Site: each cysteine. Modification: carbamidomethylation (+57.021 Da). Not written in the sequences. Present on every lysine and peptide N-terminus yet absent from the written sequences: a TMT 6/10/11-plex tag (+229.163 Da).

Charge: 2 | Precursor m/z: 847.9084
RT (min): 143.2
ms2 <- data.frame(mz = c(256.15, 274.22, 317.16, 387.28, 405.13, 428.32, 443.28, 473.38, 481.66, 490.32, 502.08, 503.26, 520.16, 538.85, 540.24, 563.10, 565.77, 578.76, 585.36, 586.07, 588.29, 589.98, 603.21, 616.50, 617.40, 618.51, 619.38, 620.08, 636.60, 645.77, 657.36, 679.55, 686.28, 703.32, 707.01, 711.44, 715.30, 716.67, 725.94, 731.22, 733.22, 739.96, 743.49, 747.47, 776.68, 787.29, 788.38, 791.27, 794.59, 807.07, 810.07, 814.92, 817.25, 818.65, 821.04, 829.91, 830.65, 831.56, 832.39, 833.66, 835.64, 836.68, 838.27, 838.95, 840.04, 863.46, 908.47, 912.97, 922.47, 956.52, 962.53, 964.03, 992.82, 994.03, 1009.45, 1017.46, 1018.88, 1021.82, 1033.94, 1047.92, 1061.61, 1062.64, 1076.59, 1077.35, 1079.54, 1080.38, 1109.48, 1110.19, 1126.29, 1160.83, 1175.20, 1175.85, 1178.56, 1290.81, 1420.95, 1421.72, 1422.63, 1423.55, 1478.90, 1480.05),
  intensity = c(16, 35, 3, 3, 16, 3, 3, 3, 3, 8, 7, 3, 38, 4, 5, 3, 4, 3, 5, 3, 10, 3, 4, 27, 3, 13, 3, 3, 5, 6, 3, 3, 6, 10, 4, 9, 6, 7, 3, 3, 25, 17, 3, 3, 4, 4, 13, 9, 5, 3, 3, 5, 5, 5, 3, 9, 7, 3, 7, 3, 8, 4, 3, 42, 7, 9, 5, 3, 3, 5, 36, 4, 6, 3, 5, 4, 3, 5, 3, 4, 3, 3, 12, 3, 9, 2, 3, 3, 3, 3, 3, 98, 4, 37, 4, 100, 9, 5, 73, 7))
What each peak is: 274.22 = y3 +GPT | 405.13 = y4 +M | 520.16 = y5 +D | 733.22 = y7 +NV | 832.39 = y8 +V | 1079.54 = y10 +SC | 317.16 = b1 +S | 616.50 = b3 +WL | 703.32 = b4 +S | 863.46 = b5 +C | 962.53 = b6 +V | 1076.59 = b7 +N | 1175.85 = b8 +V | 1290.81 = b9 +D | 1421.72 = b10 +M | 1478.90 = b11 +G | 256.15 = y3-18 | 387.28 = y4-18 | 715.30 = y7-18 | 588.29 = a3 | 838.95 = p-18^2+ | 617.40 = b3 isotope | 1080.38 = y10 isotope | 1422.63 = b10 isotope | 1480.05 = b11 isotope
Rank 1: SWLSCVNVDMGPT (high)
Modifications: only the fixed ones; Monoisotopic mass: 1693.8007 Da; Matched intensity: 65%; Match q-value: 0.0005; Protein match: Hect e3 ubiquitin (PAPYR_3196, A0ABQ8UT78); Position in protein: 420-432; Neutral mass: 1693.802 Da; Cleavage: one end was not made by the enzyme

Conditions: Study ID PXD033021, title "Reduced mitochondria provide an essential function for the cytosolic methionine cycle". The biological material was derived from Paratrimastix pyriformis. Sample details: material: cells; tmt channels: differential centrifugation subcellular fractions (LOPIT). Enzyme: trypsin. Acquired on Orbitrap Fusion with CID. Fragment m/z values are accurate only to about 0.5.